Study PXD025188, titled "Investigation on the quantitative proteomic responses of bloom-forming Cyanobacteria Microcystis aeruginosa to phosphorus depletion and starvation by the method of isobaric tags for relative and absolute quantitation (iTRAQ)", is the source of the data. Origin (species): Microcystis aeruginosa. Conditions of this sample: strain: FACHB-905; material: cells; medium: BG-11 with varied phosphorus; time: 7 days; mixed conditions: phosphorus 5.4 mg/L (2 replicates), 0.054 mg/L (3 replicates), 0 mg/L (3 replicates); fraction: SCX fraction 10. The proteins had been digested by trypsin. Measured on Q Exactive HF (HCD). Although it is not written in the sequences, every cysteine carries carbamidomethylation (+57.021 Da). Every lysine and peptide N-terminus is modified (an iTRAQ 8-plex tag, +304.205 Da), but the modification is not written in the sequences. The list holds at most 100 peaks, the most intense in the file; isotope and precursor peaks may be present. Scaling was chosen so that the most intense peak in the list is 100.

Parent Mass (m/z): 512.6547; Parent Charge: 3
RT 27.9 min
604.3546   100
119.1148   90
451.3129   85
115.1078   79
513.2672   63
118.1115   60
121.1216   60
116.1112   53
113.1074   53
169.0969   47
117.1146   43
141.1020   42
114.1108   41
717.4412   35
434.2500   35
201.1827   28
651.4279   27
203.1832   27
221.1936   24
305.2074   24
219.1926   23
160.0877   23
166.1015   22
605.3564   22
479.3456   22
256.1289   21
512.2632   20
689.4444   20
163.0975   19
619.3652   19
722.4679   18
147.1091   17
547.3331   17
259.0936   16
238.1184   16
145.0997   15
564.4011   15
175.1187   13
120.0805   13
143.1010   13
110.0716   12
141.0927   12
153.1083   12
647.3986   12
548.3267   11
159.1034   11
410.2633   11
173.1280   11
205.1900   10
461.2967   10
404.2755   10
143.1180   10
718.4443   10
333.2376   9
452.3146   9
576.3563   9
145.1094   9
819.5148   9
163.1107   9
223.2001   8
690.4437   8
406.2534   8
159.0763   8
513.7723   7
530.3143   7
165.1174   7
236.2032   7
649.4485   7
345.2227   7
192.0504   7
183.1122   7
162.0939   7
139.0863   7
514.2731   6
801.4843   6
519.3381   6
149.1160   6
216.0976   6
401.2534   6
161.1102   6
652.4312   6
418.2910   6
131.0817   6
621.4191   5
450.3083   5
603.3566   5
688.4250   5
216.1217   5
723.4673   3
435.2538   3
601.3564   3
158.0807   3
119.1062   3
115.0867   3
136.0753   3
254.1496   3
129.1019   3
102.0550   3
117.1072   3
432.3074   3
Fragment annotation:
- y1 +K, 451.3129
- y2 +I, 564.4011
- y3 +S, 651.4279
- y4 +A, 722.4679
- y5 +P, 819.5148
- y5²⁺, 410.2633
- b1 +E, 434.2500
- b2 +I, 547.3331
- b3 +G, 604.3546
- b4 +I, 717.4412
- y5-H2O²⁺, 401.2534
- a1, 406.2534
- a2, 519.3381
- a3, 576.3563
- a4, 689.4444
- internal PAS-H2O, 238.1184
- internal PAS, 256.1289
- immonium E, 102.0550
- whole tag, 305.2074
- reporter ion, 113.1074
- reporter ion, 114.1108
- reporter ion, 115.1078
- reporter ion, 116.1112
- reporter ion, 117.1072
- reporter ion, 117.1146
- reporter ion, 118.1115
- reporter ion, 119.1062
- reporter ion, 119.1148
- reporter ion, 121.1216
- b1+i, 435.2538
- y1+i, 452.3146
- b3+i, 605.3564
- y3+i, 652.4312
- a4+i, 690.4437
- b4+i, 718.4443
- y4+i, 723.4673
Matches:
1. EIGIPASIK - 99%
Mods: only the fixed ones
Calculated monoisotopic mass: 1534.9544 Da
Share of listed intensity explained: 56%
Organism: Microcystis aeruginosa
Measured neutral mass: 1534.942 Da
Residues whose order the peaks leave open: none